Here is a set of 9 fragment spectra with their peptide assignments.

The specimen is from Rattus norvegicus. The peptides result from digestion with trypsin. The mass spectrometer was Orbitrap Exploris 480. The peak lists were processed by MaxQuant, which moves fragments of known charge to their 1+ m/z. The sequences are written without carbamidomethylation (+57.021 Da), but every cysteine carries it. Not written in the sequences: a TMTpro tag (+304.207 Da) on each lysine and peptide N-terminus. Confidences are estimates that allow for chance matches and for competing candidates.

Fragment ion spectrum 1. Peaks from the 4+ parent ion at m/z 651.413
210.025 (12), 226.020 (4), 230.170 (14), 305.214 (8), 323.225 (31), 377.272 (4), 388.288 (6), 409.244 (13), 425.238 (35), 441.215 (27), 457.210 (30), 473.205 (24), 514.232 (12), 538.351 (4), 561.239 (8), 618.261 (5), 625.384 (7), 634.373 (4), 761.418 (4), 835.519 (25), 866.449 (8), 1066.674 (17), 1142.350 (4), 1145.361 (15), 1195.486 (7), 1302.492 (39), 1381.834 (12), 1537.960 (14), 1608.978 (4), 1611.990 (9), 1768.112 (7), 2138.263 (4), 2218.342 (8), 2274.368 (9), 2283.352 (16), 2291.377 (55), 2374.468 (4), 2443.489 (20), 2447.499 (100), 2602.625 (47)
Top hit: ESLKPATKPLSSK
How sure: 90%
Interpreted peaks: 538.351: y2, 625.384: y3, 835.519: y5, 634.373: b3, 1066.674: b4, 1768.112: b8, 2602.625: parent, 305.214: cleaved tag

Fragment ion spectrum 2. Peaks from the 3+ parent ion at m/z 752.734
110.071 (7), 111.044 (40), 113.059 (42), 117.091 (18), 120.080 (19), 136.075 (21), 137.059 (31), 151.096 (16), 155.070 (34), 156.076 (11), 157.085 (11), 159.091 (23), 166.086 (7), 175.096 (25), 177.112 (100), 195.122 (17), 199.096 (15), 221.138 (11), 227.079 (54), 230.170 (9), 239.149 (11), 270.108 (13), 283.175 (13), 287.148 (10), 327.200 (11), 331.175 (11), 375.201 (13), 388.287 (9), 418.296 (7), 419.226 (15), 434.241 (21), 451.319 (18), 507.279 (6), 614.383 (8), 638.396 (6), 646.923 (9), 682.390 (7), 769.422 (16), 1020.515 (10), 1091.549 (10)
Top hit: IDSDLGDAWAFFYK
How sure: 90%
Interpreted peaks: 451.319: y1, 614.383: y2, 418.296: b1, 1020.515: b7, 1091.549: b8, 120.080: imm F, 136.075: imm Y, 159.091: imm W

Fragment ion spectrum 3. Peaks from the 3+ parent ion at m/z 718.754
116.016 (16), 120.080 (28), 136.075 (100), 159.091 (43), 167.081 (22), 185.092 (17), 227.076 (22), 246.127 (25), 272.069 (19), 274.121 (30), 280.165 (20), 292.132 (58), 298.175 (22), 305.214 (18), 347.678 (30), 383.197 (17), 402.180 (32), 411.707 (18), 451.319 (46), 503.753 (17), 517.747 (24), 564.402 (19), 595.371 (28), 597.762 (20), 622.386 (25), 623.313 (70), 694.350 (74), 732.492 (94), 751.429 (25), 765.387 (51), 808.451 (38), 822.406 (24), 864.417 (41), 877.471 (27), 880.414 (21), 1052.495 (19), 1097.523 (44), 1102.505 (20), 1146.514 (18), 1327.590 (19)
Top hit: FGLEGCEVLIPALK
How sure: 99%
Interpreted peaks: 451.319: y1, 564.402: y2, 732.492: y4, 622.386: b3, 751.429: b4, 808.451: b5, 1097.523: b7, 120.080: imm F, 305.214: cleaved tag

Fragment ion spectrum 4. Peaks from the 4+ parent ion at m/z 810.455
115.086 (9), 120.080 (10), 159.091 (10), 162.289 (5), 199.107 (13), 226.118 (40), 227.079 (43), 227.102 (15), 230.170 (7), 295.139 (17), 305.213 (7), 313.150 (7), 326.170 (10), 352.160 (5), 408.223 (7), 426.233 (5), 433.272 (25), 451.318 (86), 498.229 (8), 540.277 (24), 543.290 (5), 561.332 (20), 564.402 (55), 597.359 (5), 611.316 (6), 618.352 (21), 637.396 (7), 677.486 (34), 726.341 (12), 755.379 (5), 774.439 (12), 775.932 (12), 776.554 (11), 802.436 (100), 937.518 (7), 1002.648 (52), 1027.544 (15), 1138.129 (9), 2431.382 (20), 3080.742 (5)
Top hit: QQGPSPQGSQLDVAPQSLNPEVLLK
How sure: 90%
Interpreted peaks: 451.318: y1, 564.402: y2, 677.486: y3, 776.554: y4, 1002.648: y6, 433.272: b1, 561.332: b2, 618.352: b3, 802.436: b5, 1027.544: b7, 774.439: a5, 199.107: internal-PE-CO, 226.118: internal-PQ, 227.102: internal-PE, 295.139: internal-SPQ-H2O, 313.150: internal-SPQ, 326.170: internal-PEV, 426.233: internal-PQSL, 498.229: internal-PQGSQ, 540.277: internal-PQSLN, 611.316: internal-PQGSQL, 305.213: cleaved tag

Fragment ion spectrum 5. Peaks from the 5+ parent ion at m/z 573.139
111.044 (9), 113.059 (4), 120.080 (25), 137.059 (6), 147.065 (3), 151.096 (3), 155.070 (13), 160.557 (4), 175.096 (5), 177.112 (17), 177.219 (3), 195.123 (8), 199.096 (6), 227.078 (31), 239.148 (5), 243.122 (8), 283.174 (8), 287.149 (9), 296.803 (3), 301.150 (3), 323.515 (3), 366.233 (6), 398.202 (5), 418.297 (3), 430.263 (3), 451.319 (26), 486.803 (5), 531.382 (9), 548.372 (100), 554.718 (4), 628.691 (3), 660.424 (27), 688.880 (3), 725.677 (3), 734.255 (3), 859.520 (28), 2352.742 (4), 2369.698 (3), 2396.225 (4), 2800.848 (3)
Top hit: LLEAQLASGGVVDPVNSVFLPK
How sure: 90%
Interpreted peaks: 451.319: y1, 548.372: y2, 418.297: b1, 531.382: b2, 660.424: b3, 859.520: b5, 301.150: internal-VNS, 398.202: internal-PVNS, 120.080: imm F

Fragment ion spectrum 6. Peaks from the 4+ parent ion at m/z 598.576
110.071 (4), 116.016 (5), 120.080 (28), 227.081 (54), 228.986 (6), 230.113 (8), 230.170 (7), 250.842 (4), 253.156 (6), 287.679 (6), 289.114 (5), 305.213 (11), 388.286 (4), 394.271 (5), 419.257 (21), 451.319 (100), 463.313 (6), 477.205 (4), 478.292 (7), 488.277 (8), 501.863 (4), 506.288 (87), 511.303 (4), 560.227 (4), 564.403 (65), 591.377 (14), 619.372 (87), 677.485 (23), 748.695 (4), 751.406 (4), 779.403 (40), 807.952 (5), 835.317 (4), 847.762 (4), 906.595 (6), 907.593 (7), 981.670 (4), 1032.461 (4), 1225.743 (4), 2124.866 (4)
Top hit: NSLCPSSSNSFTQLLK
How sure: 99%
Interpreted peaks: 451.319: y1, 564.403: y2, 677.485: y3, 906.595: y5, 419.257: b1, 506.288: b2, 619.372: b3, 779.403: b4, 488.277: b2-H2O, 478.292: a2, 591.377: a3, 751.406: a4, 230.113: internal-TQ, 289.114: internal-SSN, 560.227: internal-PSSSNS, 120.080: imm F, 305.213: cleaved tag, 907.593: y5 iso1

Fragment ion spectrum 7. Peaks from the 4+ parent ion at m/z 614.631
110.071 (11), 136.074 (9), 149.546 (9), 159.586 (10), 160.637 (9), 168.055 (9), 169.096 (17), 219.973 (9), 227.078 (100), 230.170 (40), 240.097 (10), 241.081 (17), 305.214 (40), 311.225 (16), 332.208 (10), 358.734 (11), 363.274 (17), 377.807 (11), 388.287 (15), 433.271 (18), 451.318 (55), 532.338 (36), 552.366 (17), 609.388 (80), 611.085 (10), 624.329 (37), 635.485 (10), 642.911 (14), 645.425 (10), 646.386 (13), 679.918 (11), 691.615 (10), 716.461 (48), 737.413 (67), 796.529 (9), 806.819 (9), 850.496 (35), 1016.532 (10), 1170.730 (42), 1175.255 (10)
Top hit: QVLALQSQLADTKK
How sure: 90%
Interpreted peaks: 451.318: y1, 1170.730: y5, 433.271: b1, 532.338: b2, 645.425: b3, 716.461: b4, 305.214: cleaved tag

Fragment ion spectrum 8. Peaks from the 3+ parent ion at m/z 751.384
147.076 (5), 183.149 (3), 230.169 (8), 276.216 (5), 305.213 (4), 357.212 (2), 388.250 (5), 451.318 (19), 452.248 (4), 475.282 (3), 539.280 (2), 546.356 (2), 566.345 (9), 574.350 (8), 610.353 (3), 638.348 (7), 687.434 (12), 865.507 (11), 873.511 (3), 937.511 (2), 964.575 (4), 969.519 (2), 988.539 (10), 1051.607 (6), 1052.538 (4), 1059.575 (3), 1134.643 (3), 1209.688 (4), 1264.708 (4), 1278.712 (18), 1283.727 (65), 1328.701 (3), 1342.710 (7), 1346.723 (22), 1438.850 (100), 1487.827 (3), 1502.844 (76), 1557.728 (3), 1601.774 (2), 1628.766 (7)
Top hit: WQNVHFHCSGAPVAPLQ
How sure: 90%
Interpreted peaks: 147.076: y1, 357.212: y3, 969.519: b5, 1557.728: b10, 1628.766: b11, 305.213: cleaved tag

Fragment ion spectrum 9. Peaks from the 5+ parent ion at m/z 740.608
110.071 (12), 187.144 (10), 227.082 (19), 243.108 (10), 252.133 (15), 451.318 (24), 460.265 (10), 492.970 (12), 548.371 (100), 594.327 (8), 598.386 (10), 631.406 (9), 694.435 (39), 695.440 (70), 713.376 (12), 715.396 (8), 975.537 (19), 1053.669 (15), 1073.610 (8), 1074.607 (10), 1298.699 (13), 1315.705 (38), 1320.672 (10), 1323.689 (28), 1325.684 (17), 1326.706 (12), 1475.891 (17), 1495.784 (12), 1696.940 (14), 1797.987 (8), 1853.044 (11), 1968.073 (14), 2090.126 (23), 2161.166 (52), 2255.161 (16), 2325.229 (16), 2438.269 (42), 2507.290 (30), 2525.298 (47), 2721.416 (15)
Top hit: IQFHNVKPECLDAYNSLTEAVLPK
How sure: 90%
Interpreted peaks: 451.318: y1, 548.371: y2, 1475.891: b7, 2090.126: b12, 2161.166: b13, 2438.269: b15, 2525.298: b16, 2507.290: b16-H2O, 2721.416: b18-H2O, 110.071: imm H